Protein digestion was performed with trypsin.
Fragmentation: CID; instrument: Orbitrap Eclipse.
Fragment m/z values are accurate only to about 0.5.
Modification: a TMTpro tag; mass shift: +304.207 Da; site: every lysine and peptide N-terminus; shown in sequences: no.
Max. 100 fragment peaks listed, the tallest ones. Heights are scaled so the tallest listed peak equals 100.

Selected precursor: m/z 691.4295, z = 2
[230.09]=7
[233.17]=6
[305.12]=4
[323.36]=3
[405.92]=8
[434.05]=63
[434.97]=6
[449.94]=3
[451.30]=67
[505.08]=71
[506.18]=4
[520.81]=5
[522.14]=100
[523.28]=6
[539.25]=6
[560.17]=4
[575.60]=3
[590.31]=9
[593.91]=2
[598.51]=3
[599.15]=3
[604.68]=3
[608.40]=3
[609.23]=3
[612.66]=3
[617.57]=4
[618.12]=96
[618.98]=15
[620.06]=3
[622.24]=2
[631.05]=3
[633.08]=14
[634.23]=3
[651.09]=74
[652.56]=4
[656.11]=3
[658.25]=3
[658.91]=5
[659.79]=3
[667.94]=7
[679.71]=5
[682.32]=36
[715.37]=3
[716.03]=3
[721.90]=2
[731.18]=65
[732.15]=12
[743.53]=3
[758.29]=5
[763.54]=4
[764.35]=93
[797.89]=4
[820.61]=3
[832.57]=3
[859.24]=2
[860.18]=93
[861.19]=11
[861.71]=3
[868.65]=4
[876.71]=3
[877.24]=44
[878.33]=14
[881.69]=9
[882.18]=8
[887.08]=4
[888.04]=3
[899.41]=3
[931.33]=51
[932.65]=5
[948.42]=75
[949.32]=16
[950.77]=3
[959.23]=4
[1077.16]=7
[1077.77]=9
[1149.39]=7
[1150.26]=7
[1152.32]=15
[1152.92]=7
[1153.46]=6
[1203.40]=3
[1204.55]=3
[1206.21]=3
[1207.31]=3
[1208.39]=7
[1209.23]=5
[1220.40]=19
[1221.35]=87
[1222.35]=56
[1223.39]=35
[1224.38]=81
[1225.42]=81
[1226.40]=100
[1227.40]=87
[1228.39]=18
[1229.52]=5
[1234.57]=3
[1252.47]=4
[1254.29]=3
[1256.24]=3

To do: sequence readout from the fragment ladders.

For precursor m/z 691.4295 and charge 2+: neutral mass 1380.844 Da.

y series | from C-terminus | start H2O + H+ (19.018):
y1 451.30: +432.28 = K(+304.21)
y2 522.14: +70.84 = A
y3 651.09: +128.95 = E
y4 764.35: +113.26 = L/I
y5 877.24: +112.89 = L/I
y6 948.42: +71.18 = A
Taking the last y ion from MH+ leaves 433.43 = E with the terminal +304.21

b ladder, read from the N-terminal end, beginning with a proton (1.007):
b1 434.05: +433.04 = E with the terminal +304.21
b2 505.08: +71.03 = A
b3 618.12: +113.04 = L/I
b4 731.18: +113.06 = L/I
b5 860.18: +129.00 = E
b6 931.33: +71.15 = A
From: last b ion; to: whole peptide (MH+ - H2O); difference: 432.51 = K(+304.21)

The matching peptide is EALLEAK; 1380.847 Da is its calculated mass. The masses do not tell L from I, so that choice is not read from the ladders.

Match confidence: confident, 99%
Ion assignments:
| m/z | ion |
|---|---|
| 405.92 | a(1) |
| 434.05 | b(1) |
| 434.97 | b(1) isotope |
| 451.30 | y(1) |
| 505.08 | b(2) |
| 506.18 | b(2) isotope |
| 522.14 | y(2) |
| 523.28 | y(2) isotope |
| 590.31 | a(3) |
| 618.12 | b(3) |
| 618.98 | b(3) isotope |
| 633.08 | y(3)-H2O |
| 651.09 | y(3) |
| 682.32 | parent-H2O++ |
| 731.18 | b(4) |
| 732.15 | b(4) isotope |
| 764.35 | y(4) |
| 860.18 | b(5) |
| 861.19 | b(5) isotope |
| 877.24 | y(5) |
| 878.33 | y(5) isotope |
| 931.33 | b(6) |
| 948.42 | y(6) |
| 949.32 | y(6) isotope |